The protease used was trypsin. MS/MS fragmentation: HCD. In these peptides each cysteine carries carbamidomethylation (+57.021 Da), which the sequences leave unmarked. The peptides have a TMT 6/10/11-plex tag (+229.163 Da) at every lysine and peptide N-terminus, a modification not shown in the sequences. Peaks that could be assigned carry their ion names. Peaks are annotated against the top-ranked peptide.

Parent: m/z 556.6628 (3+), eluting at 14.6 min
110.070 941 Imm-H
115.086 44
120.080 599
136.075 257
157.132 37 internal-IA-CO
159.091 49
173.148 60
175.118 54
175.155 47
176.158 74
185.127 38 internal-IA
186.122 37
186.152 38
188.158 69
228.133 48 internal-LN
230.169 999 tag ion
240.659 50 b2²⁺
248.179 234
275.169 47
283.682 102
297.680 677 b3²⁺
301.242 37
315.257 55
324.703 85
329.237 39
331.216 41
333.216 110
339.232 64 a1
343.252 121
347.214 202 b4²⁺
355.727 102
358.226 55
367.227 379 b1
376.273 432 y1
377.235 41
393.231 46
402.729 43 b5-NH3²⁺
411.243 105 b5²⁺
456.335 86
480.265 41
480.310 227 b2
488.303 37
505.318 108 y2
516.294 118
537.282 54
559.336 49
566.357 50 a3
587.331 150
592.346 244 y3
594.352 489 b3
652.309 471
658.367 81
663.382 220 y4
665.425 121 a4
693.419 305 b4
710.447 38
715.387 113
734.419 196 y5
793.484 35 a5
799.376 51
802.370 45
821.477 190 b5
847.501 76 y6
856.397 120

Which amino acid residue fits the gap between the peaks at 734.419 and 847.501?
It works out to 113.082, which fits leucine or isoleucine (L/I) (residue mass 113.084).

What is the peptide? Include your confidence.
{"HLNVQIAASEK": "confident"}

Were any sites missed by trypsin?
There are none.

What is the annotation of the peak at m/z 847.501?
Ion: y6. m/z: 847.501. Corresponds to the last 6 residues (IAASEK), charge 1+.